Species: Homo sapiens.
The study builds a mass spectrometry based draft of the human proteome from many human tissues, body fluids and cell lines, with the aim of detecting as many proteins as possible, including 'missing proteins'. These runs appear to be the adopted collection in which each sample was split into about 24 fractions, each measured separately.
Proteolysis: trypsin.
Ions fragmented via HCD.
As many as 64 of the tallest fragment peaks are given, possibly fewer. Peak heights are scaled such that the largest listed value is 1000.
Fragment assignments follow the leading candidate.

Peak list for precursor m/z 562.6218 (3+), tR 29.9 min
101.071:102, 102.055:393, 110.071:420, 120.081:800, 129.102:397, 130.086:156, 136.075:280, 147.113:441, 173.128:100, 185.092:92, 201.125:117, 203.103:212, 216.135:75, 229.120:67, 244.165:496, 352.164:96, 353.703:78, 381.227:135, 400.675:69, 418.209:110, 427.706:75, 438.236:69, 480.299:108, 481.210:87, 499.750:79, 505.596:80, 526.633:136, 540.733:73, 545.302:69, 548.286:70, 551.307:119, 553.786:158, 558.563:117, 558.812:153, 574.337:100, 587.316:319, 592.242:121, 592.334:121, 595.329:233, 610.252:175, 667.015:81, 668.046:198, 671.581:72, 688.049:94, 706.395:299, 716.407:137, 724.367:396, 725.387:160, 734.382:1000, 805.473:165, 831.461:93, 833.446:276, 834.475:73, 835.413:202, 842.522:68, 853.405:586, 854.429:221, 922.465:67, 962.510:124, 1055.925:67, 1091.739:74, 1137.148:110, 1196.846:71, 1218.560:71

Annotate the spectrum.
147.113 y1 +K
244.165 y2 +P
381.227 y3 +H
480.299 y4 +V
595.329 y5 +D
724.367 y6 +E
853.405 y7 +E
587.316 b5
734.382 b6 +F
833.446 b7 +V
962.510 b8 +E
129.102 y1-H2O
130.086 y1-NH3
418.209 y7-H2O^2
102.055 a1
203.103 a2
706.395 a6
173.128 internal IS-CO
201.125 internal IS
229.120 internal VE
352.164 internal DVH
110.071 Imm-H
120.081 Imm-F

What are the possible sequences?
ETRISFVEEDVHPK, 99%

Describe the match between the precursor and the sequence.
The theoretical m/z is 562.6213, which gives an error of +0.9 ppm.

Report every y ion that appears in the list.
y1, y2, y3, y4, y5, y6 and y7.